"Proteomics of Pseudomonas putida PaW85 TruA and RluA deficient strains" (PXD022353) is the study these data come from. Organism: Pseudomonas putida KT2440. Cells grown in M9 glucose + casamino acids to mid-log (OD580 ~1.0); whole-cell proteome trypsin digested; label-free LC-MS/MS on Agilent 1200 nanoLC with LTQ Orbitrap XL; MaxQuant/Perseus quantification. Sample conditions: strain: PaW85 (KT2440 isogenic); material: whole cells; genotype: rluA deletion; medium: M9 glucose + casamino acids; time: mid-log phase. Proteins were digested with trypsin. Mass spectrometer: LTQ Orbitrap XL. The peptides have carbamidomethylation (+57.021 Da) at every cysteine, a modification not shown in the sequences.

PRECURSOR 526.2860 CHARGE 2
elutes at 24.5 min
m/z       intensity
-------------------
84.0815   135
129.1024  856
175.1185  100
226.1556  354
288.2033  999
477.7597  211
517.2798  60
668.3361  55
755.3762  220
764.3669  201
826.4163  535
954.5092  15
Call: PKASHQDLR
Est. probability: 0.99
Calculated mass: 1050.5570 Da; From protein: Oxaloacetate decarboxylase (PP_1389, Q88N27); Residues: 2-10; Species: Pseudomonas putida; Measured neutral mass: 1050.557 Da; Order not fixed by the main ion series: H5-D7
Peak assignments: K-NH3 immonium at 84.08, y1 at 175.12, b2 at 226.16, y2 at 288.20, y8 2+ at 477.76, prec-H2O 2+ at 517.28, y5 at 668.34, y6 at 755.38, b7 at 764.37, y7 at 826.42, y8 at 954.51